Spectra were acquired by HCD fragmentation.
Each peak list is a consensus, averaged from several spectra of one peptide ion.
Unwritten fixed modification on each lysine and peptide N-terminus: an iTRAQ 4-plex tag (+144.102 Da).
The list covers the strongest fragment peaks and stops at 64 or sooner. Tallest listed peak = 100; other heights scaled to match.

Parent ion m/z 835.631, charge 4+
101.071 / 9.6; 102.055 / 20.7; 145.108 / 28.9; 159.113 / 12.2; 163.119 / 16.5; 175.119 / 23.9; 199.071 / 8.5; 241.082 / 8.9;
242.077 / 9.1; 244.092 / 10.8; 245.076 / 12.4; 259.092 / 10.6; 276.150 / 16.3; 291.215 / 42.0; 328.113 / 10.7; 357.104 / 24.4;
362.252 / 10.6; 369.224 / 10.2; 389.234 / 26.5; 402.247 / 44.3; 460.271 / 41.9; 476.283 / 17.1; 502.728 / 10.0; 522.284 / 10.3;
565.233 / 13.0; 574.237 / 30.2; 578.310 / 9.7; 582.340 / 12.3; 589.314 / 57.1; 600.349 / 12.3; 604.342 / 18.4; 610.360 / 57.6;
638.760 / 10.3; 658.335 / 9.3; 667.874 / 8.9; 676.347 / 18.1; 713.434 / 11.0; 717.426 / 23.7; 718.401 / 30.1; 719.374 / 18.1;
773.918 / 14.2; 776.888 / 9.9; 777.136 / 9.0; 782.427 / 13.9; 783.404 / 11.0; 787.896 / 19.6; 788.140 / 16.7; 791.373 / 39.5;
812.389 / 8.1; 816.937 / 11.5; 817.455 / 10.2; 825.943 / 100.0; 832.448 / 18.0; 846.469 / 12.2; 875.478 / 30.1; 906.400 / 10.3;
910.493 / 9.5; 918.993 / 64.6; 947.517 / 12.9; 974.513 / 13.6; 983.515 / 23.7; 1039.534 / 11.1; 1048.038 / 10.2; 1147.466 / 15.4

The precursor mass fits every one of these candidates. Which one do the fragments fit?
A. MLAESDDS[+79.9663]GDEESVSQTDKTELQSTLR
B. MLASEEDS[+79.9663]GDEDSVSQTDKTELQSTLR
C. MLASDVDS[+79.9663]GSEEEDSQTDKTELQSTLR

It is A, MLAESDDS[+79.9663]GDEESVSQTDKTELQSTLR. Counting the matched b and y ions gives 22 for A, 17 for B and 15 for C.

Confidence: very strong, 99%
Fragment assignments: 175.119 (y1 +R) | 476.283 (y4 +STL) | 604.342 (y5 +Q) | 717.426 (y6 +L) | 846.469 (y7 +E) | 947.517 (y8 +T) | 610.360 (y9 2+ +K) | 667.874 (y10 2+ +D) | 718.401 (y11 2+ +T) | 782.427 (y12 2+ +Q) | 825.943 (y13 2+ +S) | 875.478 (y14 2+ +V) | 918.993 (y15 2+ +S) | 983.515 (y16 2+ +E) | 1048.038 (y17 2+ +E) | 276.150 (b1 +M) | 389.234 (b2 +L) | 460.271 (b3 +A) | 589.314 (b4 +E) | 676.347 (b5 +S) | 791.373 (b6 +D) | 906.400 (b7 +D) | 773.918 (y12-NH3 2+) | 816.937 (y13-H2O 2+) | 974.513 (y16-H2O 2+) | 658.335 (b5-H2O) | 1147.466 (b10-H3PO4) | 241.082 (EE-H2O internal) | 245.076 (DE internal) | 259.092 (EE internal) | 101.071 (immonium Q) | 102.055 (immonium E) | 145.108 (cleaved tag)